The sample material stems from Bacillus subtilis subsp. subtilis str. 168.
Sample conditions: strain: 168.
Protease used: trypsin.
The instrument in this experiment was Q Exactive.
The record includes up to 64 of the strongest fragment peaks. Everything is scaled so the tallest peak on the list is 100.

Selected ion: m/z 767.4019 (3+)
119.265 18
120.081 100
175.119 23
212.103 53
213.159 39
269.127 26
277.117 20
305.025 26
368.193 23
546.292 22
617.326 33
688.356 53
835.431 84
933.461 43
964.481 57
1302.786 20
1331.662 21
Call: SGGQSVQVIIGPNVEFAAEELR (90%)
Mods: none; Formula: C100H162N28O34; Calculated mass: 2299.1808 Da; Mass error: +1.3 ppm; Explained intensity: 84%; Bonds covered: 7 of 21; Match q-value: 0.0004; From protein: PTS system N-acetylglucosamine-specific EIICB component (nagP, O34521); Protein's organism: Bacillus subtilis; Precursor neutral mass: 2299.184 Da; Order not shown by the fragments: S1-I10, G11-V14, E19-L21
Interpreted peaks:
- imm F, 120.081
- y7, 835.431
- y8, 964.481
- PN internal, 212.103
- y6, 688.356
- VI internal, 213.159
- y5, 617.326
- GPN internal, 269.127
- GPNV internal, 368.193
- y1, 175.119
- y4, 546.292
- y12, 1331.662
- EF internal, 277.117